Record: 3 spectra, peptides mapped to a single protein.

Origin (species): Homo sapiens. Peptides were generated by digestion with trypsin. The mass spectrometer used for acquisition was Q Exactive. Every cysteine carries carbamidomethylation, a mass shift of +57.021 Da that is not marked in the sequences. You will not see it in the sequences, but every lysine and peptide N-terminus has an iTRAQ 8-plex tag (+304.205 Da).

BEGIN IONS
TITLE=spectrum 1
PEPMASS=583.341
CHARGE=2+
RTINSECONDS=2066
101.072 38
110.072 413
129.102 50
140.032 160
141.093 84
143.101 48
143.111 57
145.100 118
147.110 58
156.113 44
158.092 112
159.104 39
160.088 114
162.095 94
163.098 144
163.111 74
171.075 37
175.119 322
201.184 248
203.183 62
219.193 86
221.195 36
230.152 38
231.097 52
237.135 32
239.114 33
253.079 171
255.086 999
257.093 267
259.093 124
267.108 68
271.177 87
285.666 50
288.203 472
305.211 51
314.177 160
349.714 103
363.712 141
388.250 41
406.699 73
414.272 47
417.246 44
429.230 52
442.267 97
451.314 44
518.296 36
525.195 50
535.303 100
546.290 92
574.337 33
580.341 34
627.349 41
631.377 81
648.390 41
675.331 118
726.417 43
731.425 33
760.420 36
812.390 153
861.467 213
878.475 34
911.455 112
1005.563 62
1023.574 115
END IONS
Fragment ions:
158.092,y1-NH3
175.119,y1
271.177,y2-NH3
288.203,y2
305.211,cleaved tag
417.246,y3
518.296,y4
535.303,b2
574.337,precursor-H2O++
631.377,y5
648.390,b3
731.425,b4-H2O
760.420,y6
878.475,b5
Assignment: TEITELR
Confidence: 99%
Other contenders: none close

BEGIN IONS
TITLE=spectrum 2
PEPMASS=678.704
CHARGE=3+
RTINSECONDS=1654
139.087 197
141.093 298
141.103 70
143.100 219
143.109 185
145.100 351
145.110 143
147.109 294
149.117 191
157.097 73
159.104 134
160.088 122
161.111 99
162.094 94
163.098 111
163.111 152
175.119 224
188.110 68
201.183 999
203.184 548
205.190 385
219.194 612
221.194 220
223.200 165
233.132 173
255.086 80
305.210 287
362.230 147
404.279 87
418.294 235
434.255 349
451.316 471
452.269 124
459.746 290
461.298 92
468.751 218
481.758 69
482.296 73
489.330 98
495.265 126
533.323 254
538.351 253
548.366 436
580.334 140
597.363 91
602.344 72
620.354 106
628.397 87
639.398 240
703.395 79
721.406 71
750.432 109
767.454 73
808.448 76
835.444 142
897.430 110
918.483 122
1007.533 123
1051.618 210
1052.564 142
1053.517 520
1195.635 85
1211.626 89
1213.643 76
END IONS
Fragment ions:
434.255,b1
451.316,y1
533.323,b2
538.351,y2
602.344,b3-H2O
620.354,b3
639.398,y3
703.395,b4-H2O
721.406,b4
750.432,y4-NH3
767.454,y4
835.444,b5
918.483,b6-H2O
1007.533,b7
Assignment: EVSTNTAM[+15.9949]IQTSK
Confidence: 99%
Other contenders: none close

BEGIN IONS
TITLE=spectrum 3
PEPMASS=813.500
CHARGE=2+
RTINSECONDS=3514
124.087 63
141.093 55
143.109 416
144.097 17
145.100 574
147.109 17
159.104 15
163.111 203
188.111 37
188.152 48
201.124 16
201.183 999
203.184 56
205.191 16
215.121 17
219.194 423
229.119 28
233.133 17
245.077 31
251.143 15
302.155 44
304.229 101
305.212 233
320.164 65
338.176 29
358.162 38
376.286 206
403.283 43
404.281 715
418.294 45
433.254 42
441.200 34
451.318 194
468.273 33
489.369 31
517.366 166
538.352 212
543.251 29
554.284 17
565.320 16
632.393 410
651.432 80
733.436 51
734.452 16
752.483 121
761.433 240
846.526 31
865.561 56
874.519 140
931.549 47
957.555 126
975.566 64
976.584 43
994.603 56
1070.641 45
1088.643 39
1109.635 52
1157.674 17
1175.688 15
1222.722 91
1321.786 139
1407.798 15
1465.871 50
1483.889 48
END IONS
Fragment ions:
201.124,int. LS
229.119,int. LD
245.077,int. DE
305.212,cleaved tag
358.162,int. LDE
376.286,a1
404.281,b1
451.318,y1
489.369,a2
517.366,b2
538.352,y2
632.393,b3
651.432,y3
733.436,a4
752.483,y4
761.433,b4
846.526,a5
865.561,y5
874.519,b5
957.555,b6-H2O
975.566,b6
976.584,y6-H2O
994.603,y6
1070.641,b7-H2O
1088.643,b7
1109.635,y7
1157.674,b8-H2O
1175.688,b8
1222.722,y8
Assignment: VLDELTLSK
Confidence: 99%
Other contenders: none close

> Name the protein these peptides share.
Keratin, type I cytoskeletal 13 (KRT13, P13646).

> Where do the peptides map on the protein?
VLDELTLSK (214-222), EVSTNTAMIQTSK (306-318), TEITELR (319-325).

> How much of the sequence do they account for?
Of the 458 residues in the protein, the peptides cover 29, or 6%.